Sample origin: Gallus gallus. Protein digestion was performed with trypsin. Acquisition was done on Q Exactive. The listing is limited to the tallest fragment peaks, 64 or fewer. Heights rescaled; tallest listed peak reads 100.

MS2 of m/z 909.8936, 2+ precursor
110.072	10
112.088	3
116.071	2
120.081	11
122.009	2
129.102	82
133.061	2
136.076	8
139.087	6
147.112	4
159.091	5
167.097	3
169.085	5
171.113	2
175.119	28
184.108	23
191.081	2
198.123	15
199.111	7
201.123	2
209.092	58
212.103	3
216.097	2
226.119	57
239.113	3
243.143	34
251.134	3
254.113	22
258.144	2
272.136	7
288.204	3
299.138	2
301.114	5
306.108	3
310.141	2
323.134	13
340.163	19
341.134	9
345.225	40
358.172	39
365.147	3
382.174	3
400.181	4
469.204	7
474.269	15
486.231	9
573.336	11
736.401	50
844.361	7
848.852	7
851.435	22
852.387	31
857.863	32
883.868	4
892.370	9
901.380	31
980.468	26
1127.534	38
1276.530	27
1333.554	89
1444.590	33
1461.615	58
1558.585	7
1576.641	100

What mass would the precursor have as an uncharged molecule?
Taking the proton mass 1.00728 off the m/z and then multiplying by 2 gives 1817.773 Da.

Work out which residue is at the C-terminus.
Arginine (R)

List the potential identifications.
NKDQGC[Methylthio]FEDYVEGLR
Estimated probability: 0.99

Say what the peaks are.
175.119: y1 | 288.204: y2 | 345.225: y3 | 474.269: y4 | 573.336: y5 | 736.401: y6 | 851.435: y7 | 980.468: y8 | 1127.534: y9 | 1276.530: y10 | 1333.554: y11 | 1461.615: y12 | 1576.641: y13 | 243.143: b2 | 358.172: b3 | 486.231: b4 | 1444.590: y12-NH3 | 844.361: y14-NH3++ | 226.119: b2-NH3 | 340.163: b3-H2O | 469.204: b4-NH3 | 901.380: p-NH3++ | 171.113: int. GL | 301.114: int. DQG | 112.088: imm. R-NH3 | 120.081: imm. F | 136.076: imm. Y

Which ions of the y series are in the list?
y1, y2, y3, y4, y5, y6, y7, y8, y9, y10, y11, y12 and y13.

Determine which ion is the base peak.
At m/z 1576.641 the ion is y13, which denotes the last 13 residues (DQGCFEDYVEGLR), charge 1+.